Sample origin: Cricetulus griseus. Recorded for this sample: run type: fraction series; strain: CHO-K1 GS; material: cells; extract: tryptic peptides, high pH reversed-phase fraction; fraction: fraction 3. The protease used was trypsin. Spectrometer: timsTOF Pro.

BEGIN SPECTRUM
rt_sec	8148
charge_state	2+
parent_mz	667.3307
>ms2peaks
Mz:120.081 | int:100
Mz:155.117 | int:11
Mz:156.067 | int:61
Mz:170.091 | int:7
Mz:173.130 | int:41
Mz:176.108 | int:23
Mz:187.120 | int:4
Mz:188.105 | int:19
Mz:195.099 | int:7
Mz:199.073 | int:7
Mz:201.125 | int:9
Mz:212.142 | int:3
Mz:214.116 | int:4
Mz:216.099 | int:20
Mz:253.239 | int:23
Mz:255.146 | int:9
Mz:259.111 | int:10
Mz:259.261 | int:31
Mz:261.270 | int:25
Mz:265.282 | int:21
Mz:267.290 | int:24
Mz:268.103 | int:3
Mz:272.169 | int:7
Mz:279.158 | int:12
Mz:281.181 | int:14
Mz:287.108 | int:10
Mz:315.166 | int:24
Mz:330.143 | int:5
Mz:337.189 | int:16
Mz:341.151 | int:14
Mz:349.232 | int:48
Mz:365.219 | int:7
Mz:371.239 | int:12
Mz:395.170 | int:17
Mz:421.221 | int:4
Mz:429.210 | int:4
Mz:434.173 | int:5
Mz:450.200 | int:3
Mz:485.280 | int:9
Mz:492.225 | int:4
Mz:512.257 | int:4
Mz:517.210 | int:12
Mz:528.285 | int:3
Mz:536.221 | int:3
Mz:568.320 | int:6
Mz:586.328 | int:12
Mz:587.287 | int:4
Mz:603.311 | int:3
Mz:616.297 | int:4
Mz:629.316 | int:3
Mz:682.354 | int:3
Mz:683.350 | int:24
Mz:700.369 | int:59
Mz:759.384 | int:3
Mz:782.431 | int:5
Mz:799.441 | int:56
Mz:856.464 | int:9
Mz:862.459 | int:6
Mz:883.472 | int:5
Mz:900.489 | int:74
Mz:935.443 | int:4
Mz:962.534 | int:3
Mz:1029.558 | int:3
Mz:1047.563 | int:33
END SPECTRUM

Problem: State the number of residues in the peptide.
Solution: Residues: 11.

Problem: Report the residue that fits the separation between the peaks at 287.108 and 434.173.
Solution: The peaks are 147.065 apart, matching phenylalanine (F) with residue mass 147.068.

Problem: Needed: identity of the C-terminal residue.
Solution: Arginine [R].

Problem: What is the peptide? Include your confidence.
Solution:
1. [Acetyl]-PM[Oxidation]FTVNTNVPR (99%)

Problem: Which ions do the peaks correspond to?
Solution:
imm F: 120.08
VN internal: 214.12
NT internal: 216.10
y2-NH3: 255.15
a2: 259.11
y2: 272.17
b2: 287.11
TVN internal: 315.17
y3: 371.24
VNTN internal: 429.21
b3: 434.17
y4: 485.28
b4-H2O: 517.21
y5-H2O: 568.32
y5: 586.33
y6-H2O: 682.35
y6-NH3: 683.35
y6: 700.37
y7: 799.44
y8-NH3: 883.47
y8: 900.49
y9-H2O: 1029.56
y9: 1047.56

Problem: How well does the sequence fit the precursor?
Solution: We calculate m/z 667.3321, so the error is -2.1 ppm.

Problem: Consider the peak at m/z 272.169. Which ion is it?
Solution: The identity of the m/z 272.169 peak is y2: the last 2 residues (PR), charge 1+.

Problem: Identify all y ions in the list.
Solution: y2, y3, y4, y5, y6, y7, y8 and y9.